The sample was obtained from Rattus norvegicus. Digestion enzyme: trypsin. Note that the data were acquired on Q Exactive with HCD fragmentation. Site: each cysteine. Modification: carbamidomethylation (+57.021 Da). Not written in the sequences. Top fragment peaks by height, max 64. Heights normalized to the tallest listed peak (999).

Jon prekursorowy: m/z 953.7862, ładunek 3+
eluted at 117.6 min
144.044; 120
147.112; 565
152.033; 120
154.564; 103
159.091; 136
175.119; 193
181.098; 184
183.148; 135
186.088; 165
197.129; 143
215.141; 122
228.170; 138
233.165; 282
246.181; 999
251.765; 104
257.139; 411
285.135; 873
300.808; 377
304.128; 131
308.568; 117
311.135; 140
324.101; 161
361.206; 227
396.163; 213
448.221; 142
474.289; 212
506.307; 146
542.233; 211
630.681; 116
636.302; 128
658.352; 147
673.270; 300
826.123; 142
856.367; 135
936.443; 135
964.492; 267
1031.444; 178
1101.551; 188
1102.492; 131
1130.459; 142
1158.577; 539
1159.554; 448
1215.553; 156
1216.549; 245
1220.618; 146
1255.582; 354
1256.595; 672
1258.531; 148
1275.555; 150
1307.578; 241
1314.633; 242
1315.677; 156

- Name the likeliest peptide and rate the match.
  1. HFEQMKDDAIVCNIGHFDVEIDVK - 0.99

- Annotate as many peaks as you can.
  y1+ = 147.112 | y2+ = 246.181 | y3+ = 361.206 | y4+ = 474.289 | y8+ = 964.492 | y9+ = 1101.551 | y10+ = 1158.577 | y20++ = 1159.554 | b2+ = 285.135 | b4+ = 542.233 | b5+ = 673.270 | b10+ = 1215.553 | b11+ = 1314.633 | b22++ = 1307.578 | y2-H2O+ = 228.170 | b3-H2O+ = 396.163 | a2+ = 257.139

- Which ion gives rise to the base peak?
  The peak at m/z 246.181 comes from y2+, that is, the last 2 residues (VK), charge 1+.